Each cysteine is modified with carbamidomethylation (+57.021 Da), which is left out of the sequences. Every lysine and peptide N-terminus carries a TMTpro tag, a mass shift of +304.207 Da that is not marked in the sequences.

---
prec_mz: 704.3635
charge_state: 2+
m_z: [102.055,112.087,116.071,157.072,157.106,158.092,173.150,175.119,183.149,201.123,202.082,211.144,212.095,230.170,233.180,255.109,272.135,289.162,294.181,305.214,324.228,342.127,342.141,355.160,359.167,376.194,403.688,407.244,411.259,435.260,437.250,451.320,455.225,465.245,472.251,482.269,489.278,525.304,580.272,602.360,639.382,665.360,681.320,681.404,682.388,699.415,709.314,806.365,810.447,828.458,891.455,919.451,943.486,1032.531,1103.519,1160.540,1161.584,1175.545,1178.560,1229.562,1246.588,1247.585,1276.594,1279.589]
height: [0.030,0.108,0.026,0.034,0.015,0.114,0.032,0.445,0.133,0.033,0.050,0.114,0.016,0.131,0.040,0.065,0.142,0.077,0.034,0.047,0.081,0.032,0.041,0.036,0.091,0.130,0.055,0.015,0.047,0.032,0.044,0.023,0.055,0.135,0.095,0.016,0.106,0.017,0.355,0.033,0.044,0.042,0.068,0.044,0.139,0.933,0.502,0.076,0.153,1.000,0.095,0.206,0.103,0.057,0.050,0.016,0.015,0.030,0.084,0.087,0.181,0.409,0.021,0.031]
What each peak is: Imm-E = 102.06, Imm-R-NH3 = 112.09, y1-NH3 = 158.09, y1 = 175.12, PI-CO internal = 183.15, LS internal = 201.12, SN internal = 202.08, PI internal = 211.14, y2-NH3 = 272.14, y2 = 289.16, tag ion = 305.21, PIL internal = 324.23, DEP internal = 342.13, y3-NH3 = 359.17, y3 = 376.19, PILS internal = 411.26, a1 = 437.25, b1 = 465.25, y4 = 489.28, PILSN internal = 525.30, b2 = 580.27, y5 = 602.36, a3 = 681.32, y6-H2O = 681.40, y6-NH3 = 682.39, y6 = 699.42, b3 = 709.31, b4 = 806.37, y7-H2O = 810.45, y7 = 828.46, a5 = 891.46, b5 = 919.45, y8 = 943.49, b6 = 1032.53
Shortlist: {"CDEPILSNR": "almost certain"}
Elemental formula: C52[13C]7H99N15[15N]2O20S; Calculated mass: 1406.7149 Da; Mass error: -1.7 ppm; Share of listed intensity explained: 76%; Bonds covered: 8 of 8; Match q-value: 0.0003; Source protein: Phosphatidylethanolamine-binding protein 1 (PEBP1, P30086); Organism: Homo sapiens; Precursor neutral mass: 1406.712 Da; Order not fixed by the main ion series: none

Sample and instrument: The sample comes from Homo sapiens. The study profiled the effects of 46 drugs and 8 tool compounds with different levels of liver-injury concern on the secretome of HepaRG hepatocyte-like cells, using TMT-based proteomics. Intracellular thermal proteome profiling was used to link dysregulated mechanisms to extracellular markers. The sample was digested using trypsin.